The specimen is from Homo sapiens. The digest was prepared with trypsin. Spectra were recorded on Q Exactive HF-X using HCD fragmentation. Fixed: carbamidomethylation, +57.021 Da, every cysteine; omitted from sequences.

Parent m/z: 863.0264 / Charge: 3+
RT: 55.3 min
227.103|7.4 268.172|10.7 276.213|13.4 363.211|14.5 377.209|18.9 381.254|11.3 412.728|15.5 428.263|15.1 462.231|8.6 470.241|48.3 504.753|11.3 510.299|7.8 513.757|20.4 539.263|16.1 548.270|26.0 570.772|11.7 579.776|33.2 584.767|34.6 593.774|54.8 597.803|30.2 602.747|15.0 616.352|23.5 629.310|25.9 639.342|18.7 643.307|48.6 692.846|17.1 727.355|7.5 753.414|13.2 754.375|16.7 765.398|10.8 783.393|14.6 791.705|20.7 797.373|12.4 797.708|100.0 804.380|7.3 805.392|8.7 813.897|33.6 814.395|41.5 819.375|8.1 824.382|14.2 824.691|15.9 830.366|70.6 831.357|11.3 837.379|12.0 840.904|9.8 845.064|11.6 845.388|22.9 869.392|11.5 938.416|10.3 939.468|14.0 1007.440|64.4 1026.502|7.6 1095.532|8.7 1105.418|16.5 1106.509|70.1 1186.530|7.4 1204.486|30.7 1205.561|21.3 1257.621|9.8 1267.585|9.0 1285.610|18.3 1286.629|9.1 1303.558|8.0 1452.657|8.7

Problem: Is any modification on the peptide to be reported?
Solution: Yes, modified as follows: a heavy SILAC label on R1, phosphorylation on S13, phosphorylation on S14 and a heavy SILAC label on R21.

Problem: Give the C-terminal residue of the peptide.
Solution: Arginine, i.e. R.

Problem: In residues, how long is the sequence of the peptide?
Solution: 21 residues in total.

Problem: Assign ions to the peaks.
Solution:
- y2+, 268.172
- y3+, 381.254
- y4+, 510.299
- y5+, 639.342
- y6+, 754.375
- y7+, 869.392
- b2+, 276.213
- b5+, 616.352
- b6+, 753.414
- b6++, 377.209
- b7++, 412.728
- b8+, 939.468
- b8++, 470.241
- b9+, 1026.502
- b9++, 513.757
- b10+, 1186.530
- b10++, 593.774
- b11+, 1285.610
- b11++, 643.307
- b12++, 692.846
- y8-H3PO4+, 938.416
- y9-H3PO4+, 1105.418
- y10-H3PO4+, 1204.486
- y10-H3PO4++, 602.747
- y11-H3PO4+, 1303.558
- b9-H2O++, 504.753
- b10-H2O++, 584.767
- b13-H3PO4++, 727.355
- a11+, 1257.621
- parent-H3PO4+++, 830.366

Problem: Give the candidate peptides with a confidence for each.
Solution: R(+6)LPQDHADSCVVS(ph)S(ph)DDEELSR(+6), 99%